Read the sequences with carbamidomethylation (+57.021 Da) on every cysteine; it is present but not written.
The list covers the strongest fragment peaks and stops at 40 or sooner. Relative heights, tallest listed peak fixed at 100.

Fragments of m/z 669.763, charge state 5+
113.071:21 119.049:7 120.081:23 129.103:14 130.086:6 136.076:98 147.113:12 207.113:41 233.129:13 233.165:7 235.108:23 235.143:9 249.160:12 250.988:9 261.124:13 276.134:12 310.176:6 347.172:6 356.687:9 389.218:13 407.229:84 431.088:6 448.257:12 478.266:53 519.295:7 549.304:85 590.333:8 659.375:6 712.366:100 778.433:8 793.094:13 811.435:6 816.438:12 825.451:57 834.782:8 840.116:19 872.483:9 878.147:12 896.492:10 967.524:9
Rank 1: [+43.0058]-AYEMALKKYHGWIVQKIFQAALYAAPYK
Confidence: 80%
Lower-ranked matches: anything else - 20%
Assignments:
113.071 21 ?
119.049 7 ?
120.081 23 immonium F
129.103 14 y1-H2O
130.086 6 y1-NH3
136.076 98 immonium Y
147.113 12 y1
207.113 41 internal YA-CO
233.129 13 internal PY-CO
233.165 7 ?
235.108 23 internal YA
235.143 9 ?
249.160 12 ?
250.988 9 ?
261.124 13 internal PY
276.134 12 internal FQ
310.176 6 y2
347.172 6 internal FQA
356.687 9 y6(2+)
389.218 13 y3-H2O
407.229 84 y3
431.088 6 ?
448.257 12 ?
478.266 53 y4
519.295 7 ?
549.304 85 y5
590.333 8 ?
659.375 6 ?
712.366 100 y6
778.433 8 ?
793.094 13 ?
811.435 6 ?
816.438 12 ?
825.451 57 y7
834.782 8 ?
840.116 19 ?
872.483 9 ?
878.147 12 ?
896.492 10 y8
967.524 9 y9

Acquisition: Organism(s): Homo sapiens. Digestion: trypsin. Spectra were acquired by HCD fragmentation.